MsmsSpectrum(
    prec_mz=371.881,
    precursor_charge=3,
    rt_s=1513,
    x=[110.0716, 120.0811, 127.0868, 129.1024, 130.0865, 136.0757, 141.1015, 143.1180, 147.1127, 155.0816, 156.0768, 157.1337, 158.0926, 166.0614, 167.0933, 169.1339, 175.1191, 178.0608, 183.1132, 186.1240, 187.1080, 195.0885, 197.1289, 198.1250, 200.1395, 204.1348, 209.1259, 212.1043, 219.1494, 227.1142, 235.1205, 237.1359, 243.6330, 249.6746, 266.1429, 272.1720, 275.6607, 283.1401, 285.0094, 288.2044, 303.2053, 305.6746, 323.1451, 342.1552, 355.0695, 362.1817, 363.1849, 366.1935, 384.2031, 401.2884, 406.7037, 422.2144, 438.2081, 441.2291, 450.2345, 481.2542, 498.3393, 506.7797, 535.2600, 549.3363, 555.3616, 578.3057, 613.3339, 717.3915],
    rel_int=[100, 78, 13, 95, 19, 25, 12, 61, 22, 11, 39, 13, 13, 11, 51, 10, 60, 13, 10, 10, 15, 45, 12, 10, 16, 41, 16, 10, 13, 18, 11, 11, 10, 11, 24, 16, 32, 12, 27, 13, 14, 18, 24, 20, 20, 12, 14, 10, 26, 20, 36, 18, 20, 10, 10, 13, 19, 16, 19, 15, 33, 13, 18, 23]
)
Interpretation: H[Carbamidomethyl]QVHGPLLR [weak] or [Carbamidomethyl]-HQVHGPLLR [very weak]
Same sequence; the site is what is uncertain.
From protein: Basement membrane-specific heparan sulfate proteoglycan core protein (HSPG2, F7DMY7); Position in protein: 2906-2914; Protein's organism: Equus caballus; Neutral mass: 1112.621 Da
Fragment annotation, assuming the first:
- 110.0716: imm. H
- 175.1191: y1
- 167.0933: a1
- 555.3616: y5
- 323.1451: b2
- 401.2884: y3
- 498.3393: y4
- 422.2144: b3
- 158.0926: y1-NH3
- 288.2044: y2
- 249.6746: y4^2

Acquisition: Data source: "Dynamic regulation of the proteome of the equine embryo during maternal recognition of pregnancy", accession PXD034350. Sample from Equus caballus. Recorded for this sample: material: embryo (conceptus). The enzyme used for digestion was trypsin. Fragmentation by HCD; spectra measured on Q Exactive HF.